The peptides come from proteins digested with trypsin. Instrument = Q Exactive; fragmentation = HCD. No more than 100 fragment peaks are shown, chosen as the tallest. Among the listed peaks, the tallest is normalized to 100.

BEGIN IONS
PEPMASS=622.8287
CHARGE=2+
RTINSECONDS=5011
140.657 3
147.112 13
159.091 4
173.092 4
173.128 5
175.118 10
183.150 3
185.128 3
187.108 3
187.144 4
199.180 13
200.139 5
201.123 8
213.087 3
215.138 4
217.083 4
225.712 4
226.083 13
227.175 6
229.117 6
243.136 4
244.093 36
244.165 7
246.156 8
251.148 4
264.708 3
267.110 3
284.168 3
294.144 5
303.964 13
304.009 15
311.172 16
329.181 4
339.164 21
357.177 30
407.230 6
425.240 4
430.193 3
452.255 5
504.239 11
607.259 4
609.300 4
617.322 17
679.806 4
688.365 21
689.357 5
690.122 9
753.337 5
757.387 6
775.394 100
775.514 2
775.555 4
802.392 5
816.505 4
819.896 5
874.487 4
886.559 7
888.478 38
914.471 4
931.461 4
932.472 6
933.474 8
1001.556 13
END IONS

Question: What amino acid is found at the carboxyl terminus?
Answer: Arginine (R).

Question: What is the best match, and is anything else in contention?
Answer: ENLISALEEAR (prob. 0.99)

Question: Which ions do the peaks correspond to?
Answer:
173.128	IS-CO internal
175.118	y1
185.128	AL internal
199.180	LI-CO internal
201.123	IS internal
215.138	LE-CO internal
226.083	b2-H2O
227.175	LI internal
243.136	LE internal
244.093	b2
246.156	y2
329.181	a3
339.164	b3-H2O
357.177	b3
452.255	b4-H2O
504.239	y4
617.322	y5
688.365	y6
757.387	y7-H2O
775.394	y7
888.478	y8
1001.556	y9

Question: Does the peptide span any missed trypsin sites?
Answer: There are none.

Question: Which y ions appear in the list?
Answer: y1, y2, y4, y5, y6, y7, y8 and y9.